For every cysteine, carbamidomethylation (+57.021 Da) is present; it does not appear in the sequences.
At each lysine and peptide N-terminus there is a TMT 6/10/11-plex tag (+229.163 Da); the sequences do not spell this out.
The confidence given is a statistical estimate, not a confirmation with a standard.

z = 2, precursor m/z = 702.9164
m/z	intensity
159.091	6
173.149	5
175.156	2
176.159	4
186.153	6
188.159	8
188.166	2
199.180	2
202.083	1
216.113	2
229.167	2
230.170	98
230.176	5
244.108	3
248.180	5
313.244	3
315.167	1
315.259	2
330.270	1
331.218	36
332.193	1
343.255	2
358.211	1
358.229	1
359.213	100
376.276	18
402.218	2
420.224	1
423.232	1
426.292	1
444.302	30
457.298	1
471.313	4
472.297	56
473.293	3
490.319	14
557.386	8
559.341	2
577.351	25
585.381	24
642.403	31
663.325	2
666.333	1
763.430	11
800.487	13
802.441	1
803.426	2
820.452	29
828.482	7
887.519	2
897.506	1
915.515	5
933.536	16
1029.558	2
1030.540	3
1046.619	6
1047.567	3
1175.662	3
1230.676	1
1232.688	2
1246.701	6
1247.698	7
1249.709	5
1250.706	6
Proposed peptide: EIIGWSNK
Assignment confidence: 99%
Modifications: only the fixed ones | Chemical formula: C59[13C]8H107N13[15N]2O17 | Bonds covered: 7 of 7 | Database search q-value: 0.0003 | Taxon: Rattus norvegicus | Order not shown by the fragments: none
Labelled peaks:
m/z 159.09: immonium W
m/z 202.08: internal SN
m/z 216.11: internal GW-CO
m/z 230.17: intact tag
m/z 244.11: internal GW
m/z 331.22: a1
m/z 359.21: b1
m/z 376.28: y1
m/z 402.22: y5-NH3^2
m/z 444.30: a2
m/z 472.30: b2
m/z 473.29: y2-NH3
m/z 490.32: y2
m/z 557.39: a3
m/z 559.34: y3-H2O
m/z 577.35: y3
m/z 585.38: b3
m/z 642.40: b4
m/z 763.43: y4
m/z 800.49: a5
m/z 802.44: y5-H2O
m/z 803.43: y5-NH3
m/z 820.45: y5
m/z 828.48: b5
m/z 887.52: a6
m/z 897.51: b6-H2O
m/z 915.52: b6
m/z 933.54: y6
m/z 1029.56: b7
m/z 1046.62: y7

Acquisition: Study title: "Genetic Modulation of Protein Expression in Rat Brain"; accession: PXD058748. In terms of species, the sample is from Rattus norvegicus. Sample details: material: whole brain. Digestion was done with trypsin. Recorded with HCD fragmentation (instrument: Orbitrap Fusion).